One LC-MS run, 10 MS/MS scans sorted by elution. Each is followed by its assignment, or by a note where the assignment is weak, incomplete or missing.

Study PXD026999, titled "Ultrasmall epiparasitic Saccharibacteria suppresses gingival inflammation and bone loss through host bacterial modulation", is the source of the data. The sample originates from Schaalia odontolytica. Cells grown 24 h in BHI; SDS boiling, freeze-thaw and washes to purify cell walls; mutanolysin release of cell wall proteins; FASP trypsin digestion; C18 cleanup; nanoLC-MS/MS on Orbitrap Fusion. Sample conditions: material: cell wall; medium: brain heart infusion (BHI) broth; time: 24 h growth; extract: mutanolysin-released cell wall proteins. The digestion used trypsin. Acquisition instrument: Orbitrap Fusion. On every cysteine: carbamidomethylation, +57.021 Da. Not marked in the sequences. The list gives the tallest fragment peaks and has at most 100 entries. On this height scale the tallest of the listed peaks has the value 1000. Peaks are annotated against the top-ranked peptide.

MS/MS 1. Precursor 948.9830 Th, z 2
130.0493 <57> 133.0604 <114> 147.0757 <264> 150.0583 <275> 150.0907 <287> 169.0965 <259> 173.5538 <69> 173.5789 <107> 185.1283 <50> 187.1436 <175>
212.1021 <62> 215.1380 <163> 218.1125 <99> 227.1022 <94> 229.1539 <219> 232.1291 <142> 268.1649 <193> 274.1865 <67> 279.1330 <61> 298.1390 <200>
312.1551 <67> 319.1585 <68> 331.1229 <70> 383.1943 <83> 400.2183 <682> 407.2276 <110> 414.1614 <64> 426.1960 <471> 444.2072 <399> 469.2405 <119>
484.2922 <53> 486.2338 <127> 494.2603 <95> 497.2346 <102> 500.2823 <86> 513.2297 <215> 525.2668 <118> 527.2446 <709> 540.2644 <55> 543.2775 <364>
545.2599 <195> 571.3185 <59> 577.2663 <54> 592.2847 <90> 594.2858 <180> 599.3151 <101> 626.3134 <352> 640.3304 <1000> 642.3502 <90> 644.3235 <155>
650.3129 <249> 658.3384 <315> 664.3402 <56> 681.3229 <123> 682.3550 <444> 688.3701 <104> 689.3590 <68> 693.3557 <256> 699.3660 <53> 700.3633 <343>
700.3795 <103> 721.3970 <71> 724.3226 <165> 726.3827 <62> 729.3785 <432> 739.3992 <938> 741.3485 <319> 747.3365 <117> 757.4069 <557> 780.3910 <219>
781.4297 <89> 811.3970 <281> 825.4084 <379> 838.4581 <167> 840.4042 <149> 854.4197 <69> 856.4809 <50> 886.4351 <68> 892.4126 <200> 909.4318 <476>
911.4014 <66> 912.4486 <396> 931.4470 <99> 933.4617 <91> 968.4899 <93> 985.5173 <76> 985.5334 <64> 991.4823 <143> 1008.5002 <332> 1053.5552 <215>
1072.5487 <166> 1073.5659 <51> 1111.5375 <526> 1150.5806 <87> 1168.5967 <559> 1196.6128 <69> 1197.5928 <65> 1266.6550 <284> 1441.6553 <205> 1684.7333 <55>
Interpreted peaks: y1 133.0604, y2 232.1291, y4 400.2183, y8 825.4084, y9 912.4486, b2 215.1380, b6 545.2599, b7 658.3384, b8 757.4069, b9 856.4809, b10 985.5173, b11 1072.5487, y4-NH3 383.1943, y5-NH3 497.2346, b6-H2O 527.2446, b7-H2O 640.3304, b8-H2O 739.3992, b9-H2O 838.4581, a2 187.1436, PAV internal 268.1649, PVD internal 312.1551, SGDA internal 331.1229, PVDN internal 426.1960, PVDNPA internal 594.2858
Likeliest peptide: TISGDALVVESPVDNPAVN, 0.99
PTMs: none | Calculated mass: 1895.9476 Da | Explained intensity: 37% | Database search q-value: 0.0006 | Neutral mass: 1895.951 Da | Residues the ladder does not order: T1-I2, S3-A6, P12-N15, P16-A17

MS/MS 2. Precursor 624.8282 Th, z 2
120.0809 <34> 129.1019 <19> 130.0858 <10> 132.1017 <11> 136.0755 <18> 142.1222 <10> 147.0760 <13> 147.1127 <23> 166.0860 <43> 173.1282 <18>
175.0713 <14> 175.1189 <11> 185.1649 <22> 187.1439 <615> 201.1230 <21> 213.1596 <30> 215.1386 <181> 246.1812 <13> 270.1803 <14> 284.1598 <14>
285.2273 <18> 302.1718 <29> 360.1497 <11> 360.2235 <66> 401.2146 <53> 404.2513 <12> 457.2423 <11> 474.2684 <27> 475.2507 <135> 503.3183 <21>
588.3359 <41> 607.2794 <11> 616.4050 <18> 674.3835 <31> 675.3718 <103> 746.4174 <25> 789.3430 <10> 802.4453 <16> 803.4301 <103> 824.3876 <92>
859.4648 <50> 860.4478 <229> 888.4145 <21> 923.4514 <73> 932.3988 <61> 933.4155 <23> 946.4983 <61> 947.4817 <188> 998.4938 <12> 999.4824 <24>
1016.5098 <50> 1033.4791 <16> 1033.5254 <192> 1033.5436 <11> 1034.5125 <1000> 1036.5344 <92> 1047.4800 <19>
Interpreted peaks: y1 147.1127, y2 246.1812, y3 360.2235, y4 475.2507, y5 588.3359, y6 675.3718, y8 803.4301, y9 860.4478, y10 947.4817, y11 1034.5125, b2 215.1386, b3 302.1718, y1-H2O 129.1019, y1-NH3 130.0858, y4-H2O 457.2423, y11-H2O 1016.5098, b3-H2O 284.1598, a2 187.1439, SS-CO internal 147.0760, IS-CO internal 173.1282, SS internal 175.0713, IS internal 201.1230
Likeliest peptide: TISSGGASIN[Deamidated]NVK, 0.95
PTMs: deamidation on N10 | Calculated mass: 1247.6357 Da | Explained intensity: 71% | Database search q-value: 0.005 | Neutral mass: 1247.642 Da | Residues the ladder does not order: T1-I2, G6-A7

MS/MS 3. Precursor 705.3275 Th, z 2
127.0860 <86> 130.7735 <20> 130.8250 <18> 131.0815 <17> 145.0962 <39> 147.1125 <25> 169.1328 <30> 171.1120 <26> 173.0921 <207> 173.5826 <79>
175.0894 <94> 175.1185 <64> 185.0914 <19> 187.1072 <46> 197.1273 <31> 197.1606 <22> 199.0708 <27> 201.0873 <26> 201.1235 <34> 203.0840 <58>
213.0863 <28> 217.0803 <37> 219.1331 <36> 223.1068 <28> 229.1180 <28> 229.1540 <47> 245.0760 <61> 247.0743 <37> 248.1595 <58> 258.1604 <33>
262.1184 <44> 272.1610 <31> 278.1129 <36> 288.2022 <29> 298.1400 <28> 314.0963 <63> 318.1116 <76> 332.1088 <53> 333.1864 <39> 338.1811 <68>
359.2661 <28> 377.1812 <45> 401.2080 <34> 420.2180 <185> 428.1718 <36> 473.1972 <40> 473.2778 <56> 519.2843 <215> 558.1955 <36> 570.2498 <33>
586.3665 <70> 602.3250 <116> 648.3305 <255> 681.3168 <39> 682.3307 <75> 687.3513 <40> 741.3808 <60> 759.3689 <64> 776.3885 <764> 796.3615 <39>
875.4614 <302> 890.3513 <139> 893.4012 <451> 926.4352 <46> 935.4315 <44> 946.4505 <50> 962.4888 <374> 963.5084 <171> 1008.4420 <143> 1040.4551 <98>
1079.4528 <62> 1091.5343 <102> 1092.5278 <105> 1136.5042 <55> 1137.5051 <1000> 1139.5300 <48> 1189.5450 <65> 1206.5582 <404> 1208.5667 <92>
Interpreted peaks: y1 175.1185, y3 333.1864, y4 420.2180, y5 519.2843, y6 648.3305, y7 776.3885, y8 875.4614, y9 962.4888, y10 1091.5343, y11 1206.5582, b2 203.0840, b3 318.1116, b8 890.3513, y7-NH3 759.3689, y11-NH3 1189.5450, a2 175.0894, SV internal 187.1072, ES-H2O internal 199.0708, EV-CO internal 201.1235, ES internal 217.0803, EV internal 229.1180, DE internal 245.0760, MD internal 247.0743, DES-H2O internal 314.0963, DES internal 332.1088
Likeliest peptide: AMDESVQEVSASR selected as M+1, 0.99
PTMs: none | Calculated mass: 1407.6300 Da | Explained intensity: 46% | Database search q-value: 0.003 | Neutral mass: 1408.640 Da (M+1 peak) | Residues the ladder does not order: A1-M2, A11-S12

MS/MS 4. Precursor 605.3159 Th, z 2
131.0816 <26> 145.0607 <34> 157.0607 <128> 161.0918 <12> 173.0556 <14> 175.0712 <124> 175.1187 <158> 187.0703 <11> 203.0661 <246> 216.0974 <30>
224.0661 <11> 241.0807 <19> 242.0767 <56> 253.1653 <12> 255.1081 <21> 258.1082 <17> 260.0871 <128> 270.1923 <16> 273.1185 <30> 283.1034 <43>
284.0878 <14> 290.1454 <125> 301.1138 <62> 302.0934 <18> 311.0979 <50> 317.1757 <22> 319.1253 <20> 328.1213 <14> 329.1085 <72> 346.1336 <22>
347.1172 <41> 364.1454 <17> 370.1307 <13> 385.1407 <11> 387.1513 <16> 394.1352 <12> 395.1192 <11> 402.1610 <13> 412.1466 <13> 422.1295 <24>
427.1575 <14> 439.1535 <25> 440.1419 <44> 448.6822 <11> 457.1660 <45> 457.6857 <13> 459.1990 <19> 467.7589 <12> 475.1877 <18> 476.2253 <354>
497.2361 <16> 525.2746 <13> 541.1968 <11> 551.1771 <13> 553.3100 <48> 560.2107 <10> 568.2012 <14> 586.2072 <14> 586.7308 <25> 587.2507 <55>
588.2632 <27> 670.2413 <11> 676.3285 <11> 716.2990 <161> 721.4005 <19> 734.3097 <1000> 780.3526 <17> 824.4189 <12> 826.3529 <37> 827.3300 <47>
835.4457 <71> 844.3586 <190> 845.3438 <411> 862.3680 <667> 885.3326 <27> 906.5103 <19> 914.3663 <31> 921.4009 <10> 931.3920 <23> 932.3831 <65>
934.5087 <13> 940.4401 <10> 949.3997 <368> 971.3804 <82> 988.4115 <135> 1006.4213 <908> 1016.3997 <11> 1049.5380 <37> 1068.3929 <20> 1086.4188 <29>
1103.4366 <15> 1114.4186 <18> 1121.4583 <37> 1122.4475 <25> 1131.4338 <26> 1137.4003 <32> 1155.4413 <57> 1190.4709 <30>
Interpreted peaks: y2 161.0918, y10 940.4401, b2 270.1923, b5 553.3100, b7 721.4005, b8 835.4457, b9 934.5087, b9++ 467.7589, b10 1049.5380, b10++ 525.2746, y3-H2O 258.1082, y9-NH3 826.3529, b2-NH3 253.1653, b6-NH3++ 317.1757, a9 906.5103
Likeliest peptide: LRPGEPANVDAA, 0.70
Neutral mass: 1208.617 Da

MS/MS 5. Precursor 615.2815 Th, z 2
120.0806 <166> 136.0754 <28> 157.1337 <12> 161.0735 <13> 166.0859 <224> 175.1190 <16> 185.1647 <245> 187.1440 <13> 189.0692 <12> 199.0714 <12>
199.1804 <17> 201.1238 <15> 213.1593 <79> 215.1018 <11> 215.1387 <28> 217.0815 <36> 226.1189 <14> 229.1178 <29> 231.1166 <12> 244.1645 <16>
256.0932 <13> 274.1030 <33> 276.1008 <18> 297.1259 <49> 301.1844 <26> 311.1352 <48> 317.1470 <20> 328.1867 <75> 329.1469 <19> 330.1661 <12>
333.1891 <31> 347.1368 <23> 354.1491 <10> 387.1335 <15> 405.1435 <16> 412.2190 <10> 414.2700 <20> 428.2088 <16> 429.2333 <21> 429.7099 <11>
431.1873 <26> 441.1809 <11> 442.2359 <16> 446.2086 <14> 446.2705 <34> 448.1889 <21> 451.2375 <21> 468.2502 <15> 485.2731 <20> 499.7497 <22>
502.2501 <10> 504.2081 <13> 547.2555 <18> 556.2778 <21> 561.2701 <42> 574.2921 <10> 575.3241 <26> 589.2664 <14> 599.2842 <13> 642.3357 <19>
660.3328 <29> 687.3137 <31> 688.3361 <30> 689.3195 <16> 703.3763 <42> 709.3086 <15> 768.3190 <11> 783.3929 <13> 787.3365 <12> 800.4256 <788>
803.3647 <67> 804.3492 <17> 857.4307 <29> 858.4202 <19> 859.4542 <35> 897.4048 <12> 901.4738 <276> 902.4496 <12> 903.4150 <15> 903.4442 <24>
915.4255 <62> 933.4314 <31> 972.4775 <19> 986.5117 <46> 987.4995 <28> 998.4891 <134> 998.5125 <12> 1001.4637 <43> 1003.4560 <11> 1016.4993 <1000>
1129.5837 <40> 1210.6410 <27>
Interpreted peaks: y1 166.0859, y2 297.1259, y3 354.1491, y4 441.1809, b2 215.1387, b5 561.2701, b6 660.3328, b9 933.4314, b4-H2O 412.2190, b9-H2O 915.4255, a2 187.1440, imm F 120.0806
Likeliest peptide: LTSQMVESGMF, 0.90
PTMs: none | Calculated mass: 1228.5468 Da | Explained intensity: 14% | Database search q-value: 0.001 | Neutral mass: 1228.548 Da | Residues the ladder does not order: L1-T2, S3-M5

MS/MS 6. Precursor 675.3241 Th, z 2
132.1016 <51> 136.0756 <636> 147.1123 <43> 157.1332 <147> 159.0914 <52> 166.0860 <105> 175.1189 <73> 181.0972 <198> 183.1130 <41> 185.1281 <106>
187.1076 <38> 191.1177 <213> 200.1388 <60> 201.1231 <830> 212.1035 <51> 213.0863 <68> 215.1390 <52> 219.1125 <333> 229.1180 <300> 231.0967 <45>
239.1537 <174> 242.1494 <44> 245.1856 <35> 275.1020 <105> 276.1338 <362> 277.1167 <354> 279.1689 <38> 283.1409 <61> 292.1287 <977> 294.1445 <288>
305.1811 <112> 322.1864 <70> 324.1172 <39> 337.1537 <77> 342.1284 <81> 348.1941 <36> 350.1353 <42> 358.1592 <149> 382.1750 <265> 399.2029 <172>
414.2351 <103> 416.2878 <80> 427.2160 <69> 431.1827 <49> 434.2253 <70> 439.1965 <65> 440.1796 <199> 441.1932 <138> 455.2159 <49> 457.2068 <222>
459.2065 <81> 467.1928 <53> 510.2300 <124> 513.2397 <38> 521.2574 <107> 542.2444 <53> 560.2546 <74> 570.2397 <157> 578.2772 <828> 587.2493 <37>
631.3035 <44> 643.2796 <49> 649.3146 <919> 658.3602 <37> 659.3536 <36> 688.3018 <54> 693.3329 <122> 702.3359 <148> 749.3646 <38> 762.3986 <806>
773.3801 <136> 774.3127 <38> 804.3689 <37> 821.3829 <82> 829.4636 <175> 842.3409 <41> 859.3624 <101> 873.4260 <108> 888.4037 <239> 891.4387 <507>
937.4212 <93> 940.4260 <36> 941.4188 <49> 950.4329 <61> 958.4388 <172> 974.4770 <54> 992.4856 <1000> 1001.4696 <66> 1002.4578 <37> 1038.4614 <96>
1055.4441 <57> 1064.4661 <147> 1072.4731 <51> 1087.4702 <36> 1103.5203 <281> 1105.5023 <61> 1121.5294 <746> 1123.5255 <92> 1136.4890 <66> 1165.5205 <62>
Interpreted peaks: y1 147.1123, y3 305.1811, y4 434.2253, y5 521.2574, y6 578.2772, y7 649.3146, y8 762.3986, y9 891.4387, y10 992.4856, y11 1121.5294, b2 229.1180, b3 358.1592, b4 459.2065, y7-H2O 631.3035, y9-H2O 873.4260, y10-H2O 974.4770, y11-H2O 1103.5203, b4-H2O 441.1932, b5-H2O 570.2397, a2 201.1231, LA-CO internal 157.1332, LA internal 185.1281, ET-H2O internal 213.0863, ET internal 231.0967, LAG internal 242.1494
Likeliest peptide: DIETELAGSEGTK, 0.99
PTMs: none | Calculated mass: 1348.6358 Da | Explained intensity: 47% | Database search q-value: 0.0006 | Neutral mass: 1348.634 Da | Residues the ladder does not order: D1-I2, G11-T12

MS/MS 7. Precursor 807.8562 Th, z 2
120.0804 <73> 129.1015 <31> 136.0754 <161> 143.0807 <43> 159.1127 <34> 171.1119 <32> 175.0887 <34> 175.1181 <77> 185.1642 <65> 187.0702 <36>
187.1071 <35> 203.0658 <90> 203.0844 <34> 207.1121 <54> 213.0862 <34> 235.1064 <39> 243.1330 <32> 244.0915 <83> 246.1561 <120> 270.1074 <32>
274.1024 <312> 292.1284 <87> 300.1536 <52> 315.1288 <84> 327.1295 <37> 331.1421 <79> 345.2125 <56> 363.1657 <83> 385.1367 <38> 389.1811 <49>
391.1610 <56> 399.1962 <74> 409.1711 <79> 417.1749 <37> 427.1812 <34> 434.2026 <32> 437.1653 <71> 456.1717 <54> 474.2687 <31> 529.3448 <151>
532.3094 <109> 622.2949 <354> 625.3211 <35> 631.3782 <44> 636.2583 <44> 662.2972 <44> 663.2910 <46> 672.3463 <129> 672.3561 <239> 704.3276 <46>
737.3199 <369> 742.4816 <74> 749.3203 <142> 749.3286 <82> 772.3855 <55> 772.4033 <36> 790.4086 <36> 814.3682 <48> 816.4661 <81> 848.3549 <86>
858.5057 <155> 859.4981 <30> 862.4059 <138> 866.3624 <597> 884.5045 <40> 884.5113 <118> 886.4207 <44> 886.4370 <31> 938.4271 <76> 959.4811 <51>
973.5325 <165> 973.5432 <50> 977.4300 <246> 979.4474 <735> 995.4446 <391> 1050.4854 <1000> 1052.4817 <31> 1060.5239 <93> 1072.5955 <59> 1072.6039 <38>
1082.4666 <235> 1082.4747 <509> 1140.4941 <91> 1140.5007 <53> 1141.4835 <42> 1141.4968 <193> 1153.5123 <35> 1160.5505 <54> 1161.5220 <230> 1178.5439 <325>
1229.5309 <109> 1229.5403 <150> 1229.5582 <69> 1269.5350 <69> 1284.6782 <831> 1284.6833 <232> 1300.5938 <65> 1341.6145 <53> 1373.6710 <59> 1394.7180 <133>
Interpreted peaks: y1 175.1181, y2 246.1561, y4 474.2687, y6 704.3276, y8 938.4271, y9 995.4446, y10 1082.4747, y11 1229.5403, y12 1300.5938, b2 143.0807, b4 315.1288, y9-H2O 977.4300, imm F 120.0804, imm Y 136.0754
Likeliest peptide: AAGDAFSGAYDDLDAR, 0.99
PTMs: none | Calculated mass: 1613.6958 Da | Explained intensity: 17% | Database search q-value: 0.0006 | Neutral mass: 1613.698 Da | Residues the ladder does not order: G3-D4, A9-Y10, L13-D14

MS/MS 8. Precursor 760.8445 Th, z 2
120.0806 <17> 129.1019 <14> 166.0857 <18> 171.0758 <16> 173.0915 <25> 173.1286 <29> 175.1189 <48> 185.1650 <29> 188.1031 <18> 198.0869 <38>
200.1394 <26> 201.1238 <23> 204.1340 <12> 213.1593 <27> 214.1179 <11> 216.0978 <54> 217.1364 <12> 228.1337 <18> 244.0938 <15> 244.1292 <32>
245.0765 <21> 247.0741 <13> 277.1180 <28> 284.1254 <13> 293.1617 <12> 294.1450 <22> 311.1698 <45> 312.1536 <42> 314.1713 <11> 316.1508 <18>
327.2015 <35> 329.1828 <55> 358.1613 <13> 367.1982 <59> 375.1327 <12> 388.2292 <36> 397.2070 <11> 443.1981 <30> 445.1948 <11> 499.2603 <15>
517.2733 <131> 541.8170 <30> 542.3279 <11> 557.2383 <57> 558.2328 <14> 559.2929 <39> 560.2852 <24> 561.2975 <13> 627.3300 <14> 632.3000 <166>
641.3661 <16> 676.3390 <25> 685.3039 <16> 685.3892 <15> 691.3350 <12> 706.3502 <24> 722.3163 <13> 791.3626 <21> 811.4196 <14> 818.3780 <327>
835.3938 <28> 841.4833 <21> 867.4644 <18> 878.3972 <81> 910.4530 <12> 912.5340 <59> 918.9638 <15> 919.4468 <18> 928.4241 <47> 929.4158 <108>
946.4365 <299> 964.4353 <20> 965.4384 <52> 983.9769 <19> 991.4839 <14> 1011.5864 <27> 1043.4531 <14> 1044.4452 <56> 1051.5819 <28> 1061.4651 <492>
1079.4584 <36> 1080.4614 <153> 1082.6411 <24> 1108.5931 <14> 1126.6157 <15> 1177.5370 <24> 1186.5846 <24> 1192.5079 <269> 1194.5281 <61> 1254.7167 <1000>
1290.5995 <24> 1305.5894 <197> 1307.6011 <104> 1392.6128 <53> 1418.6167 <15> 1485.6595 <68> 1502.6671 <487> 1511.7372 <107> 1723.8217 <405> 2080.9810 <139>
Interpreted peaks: y1 175.1189, y3 388.2292, y4 517.2733, y5 632.3000, y6 818.3780, y7 946.4365, y8 1061.4651, y9 1192.5079, y10 1305.5894, y11 1392.6128, b2 216.0978, b3 329.1828, y4-H2O 499.2603, y7-H2O 928.4241, y7-NH3 929.4158, y8-H2O 1043.4531, y8-NH3 1044.4452, b2-H2O 198.0869, b3-H2O 311.1698, b3-NH3 312.1536, b4-NH3 443.1981, b5-H2O 557.2383, b6-H2O 685.3039, a2 188.1031, MDQ internal 375.1327
Likeliest peptide: QSLMDQWDENVR, 0.99
PTMs: none | Calculated mass: 1519.6725 Da | Explained intensity: 40% | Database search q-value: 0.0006 | Neutral mass: 1519.674 Da | Residues the ladder does not order: N10-V11

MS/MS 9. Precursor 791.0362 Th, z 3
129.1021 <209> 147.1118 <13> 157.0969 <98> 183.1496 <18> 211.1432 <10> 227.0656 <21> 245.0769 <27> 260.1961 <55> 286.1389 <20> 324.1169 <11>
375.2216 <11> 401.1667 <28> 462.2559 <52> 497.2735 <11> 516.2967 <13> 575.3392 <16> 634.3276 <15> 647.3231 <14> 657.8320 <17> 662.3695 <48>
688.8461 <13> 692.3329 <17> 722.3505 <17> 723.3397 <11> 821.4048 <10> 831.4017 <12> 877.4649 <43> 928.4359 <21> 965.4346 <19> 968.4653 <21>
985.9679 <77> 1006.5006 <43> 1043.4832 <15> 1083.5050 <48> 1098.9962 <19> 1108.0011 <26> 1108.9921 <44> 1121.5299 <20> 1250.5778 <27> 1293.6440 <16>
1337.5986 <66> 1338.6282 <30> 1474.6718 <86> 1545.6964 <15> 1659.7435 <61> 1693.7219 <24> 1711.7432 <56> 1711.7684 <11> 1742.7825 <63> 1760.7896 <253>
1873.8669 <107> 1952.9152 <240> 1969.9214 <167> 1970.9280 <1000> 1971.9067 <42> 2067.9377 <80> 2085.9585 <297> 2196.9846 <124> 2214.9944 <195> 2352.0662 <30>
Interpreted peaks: y1 147.1118, y2 260.1961, y3 375.2216, y4 462.2559, y5 575.3392, y6 662.3695, y8 877.4649, y9 1006.5006, y12 1337.5986, y13 1474.6718, y14 1545.6964, y15 1659.7435, y16 1760.7896, y17 1873.8669, y18 1970.9280, y18++ 985.9679, y19 2085.9585, y19++ 1043.4832, y20 2214.9944, y20++ 1108.0011, b2 157.0969, b3 286.1389, b4 401.1667, b11 1121.5299, b12 1250.5778, y16-H2O 1742.7825, y17-H2O++ 928.4359, y18-H2O 1952.9152, y19-H2O 2067.9377, y20-H2O 2196.9846, y20-H2O++ 1098.9962, a2 129.1021, PL-CO internal 183.1496, PL internal 211.1432, ED-H2O internal 227.0656, ED internal 245.0769, PLTNA internal 497.2735, PLTNAH internal 634.3276
Likeliest peptide: GVEDPLTNAHSEDESQSISDLK, 0.99
PTMs: none | Calculated mass: 2370.0823 Da | Explained intensity: 85% | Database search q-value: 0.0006 | Neutral mass: 2370.087 Da | Residues the ladder does not order: G1-V2, S15-Q16

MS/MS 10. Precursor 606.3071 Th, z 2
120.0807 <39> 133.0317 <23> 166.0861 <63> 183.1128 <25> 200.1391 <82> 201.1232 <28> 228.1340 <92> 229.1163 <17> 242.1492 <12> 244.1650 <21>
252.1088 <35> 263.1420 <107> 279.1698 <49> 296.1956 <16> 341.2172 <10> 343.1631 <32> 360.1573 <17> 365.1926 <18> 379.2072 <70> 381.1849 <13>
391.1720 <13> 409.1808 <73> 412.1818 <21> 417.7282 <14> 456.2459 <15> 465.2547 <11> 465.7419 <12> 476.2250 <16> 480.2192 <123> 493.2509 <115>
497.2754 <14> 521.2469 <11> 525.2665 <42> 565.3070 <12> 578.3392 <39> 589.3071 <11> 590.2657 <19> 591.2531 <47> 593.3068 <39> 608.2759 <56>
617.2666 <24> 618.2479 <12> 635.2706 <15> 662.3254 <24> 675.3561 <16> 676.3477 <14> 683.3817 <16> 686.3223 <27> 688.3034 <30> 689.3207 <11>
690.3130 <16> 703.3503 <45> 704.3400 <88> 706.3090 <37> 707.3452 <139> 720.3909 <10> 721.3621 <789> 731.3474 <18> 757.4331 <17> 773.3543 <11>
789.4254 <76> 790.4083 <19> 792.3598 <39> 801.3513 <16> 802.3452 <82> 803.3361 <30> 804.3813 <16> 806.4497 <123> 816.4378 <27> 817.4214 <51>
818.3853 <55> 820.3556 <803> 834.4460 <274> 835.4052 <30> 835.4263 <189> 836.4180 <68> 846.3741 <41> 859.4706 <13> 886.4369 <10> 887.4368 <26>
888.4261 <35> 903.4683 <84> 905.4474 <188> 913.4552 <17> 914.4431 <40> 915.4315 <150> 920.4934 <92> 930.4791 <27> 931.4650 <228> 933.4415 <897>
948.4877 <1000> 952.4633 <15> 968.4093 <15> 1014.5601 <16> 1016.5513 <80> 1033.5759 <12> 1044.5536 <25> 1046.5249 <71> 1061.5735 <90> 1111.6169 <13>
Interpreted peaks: y1 166.0861, y2 279.1698, b4 409.1808, b6 635.2706, b7 706.3090, b8 820.3556, b9 933.4415, b10 1046.5249, b4-H2O 391.1720, b6-H2O 617.2666, b7-H2O 688.3034, b8-H2O 802.3452, b8-NH3 803.3361, b9-H2O 915.4315, a4 381.1849, a8 792.3598, a9 905.4474, NII internal 341.2172, PEAN internal 412.1818, PEANI internal 525.2665, imm F 120.0807
Likeliest peptide: EAAHPEANIIF, 0.99
PTMs: none | Calculated mass: 1210.5982 Da | Explained intensity: 34% | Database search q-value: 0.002 | Neutral mass: 1210.600 Da | Residues the ladder does not order: E1-H4, P5-E6